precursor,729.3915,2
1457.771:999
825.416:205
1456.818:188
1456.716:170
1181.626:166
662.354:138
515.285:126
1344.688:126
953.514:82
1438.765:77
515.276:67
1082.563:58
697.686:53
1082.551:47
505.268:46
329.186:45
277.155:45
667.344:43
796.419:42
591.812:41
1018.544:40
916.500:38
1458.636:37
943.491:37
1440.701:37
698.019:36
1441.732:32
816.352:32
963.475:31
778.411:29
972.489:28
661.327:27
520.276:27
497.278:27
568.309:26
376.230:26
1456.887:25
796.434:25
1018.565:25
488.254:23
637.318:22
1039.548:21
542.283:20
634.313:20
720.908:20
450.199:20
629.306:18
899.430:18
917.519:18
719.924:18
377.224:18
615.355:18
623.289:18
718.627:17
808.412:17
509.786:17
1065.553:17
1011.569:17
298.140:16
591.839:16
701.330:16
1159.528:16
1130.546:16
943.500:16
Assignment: LYVEKYFPAEAK [confident]
Mods: none; Chemical formula: C71H104N14O19; Calculated mass: 1456.7602 Da; Precursor error: +5.6 ppm; Explained intensity: 58%; Cleavages seen: 7 of 11; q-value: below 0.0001; Observed mass: 1456.768 Da
Annotated peaks: 515.285 -> y5 | 662.354 -> y6 | 825.416 -> y7 | 953.514 -> y8 | 1082.551 -> y9 | 1181.626 -> y10 | 1344.688 -> y11 | 277.155 -> b2 | 505.268 -> b4 | 796.419 -> b6 | 943.491 -> b7 | 329.186 -> y3-H2O | 497.278 -> y5-H2O | 615.355 -> b5-H2O | 778.411 -> b6-H2O | 1457.771 -> prec | 298.140 -> int PAE | 520.276 -> int YVEK

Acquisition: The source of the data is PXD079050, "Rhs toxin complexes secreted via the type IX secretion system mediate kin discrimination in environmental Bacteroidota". Species of origin: Chryseobacterium nematophagum. The sample: material: culture supernatant (secreted proteins); time: overnight culture; extract: TCA precipitation. Proteolytic enzyme: trypsin. Mass spectrometer: timsTOF HT.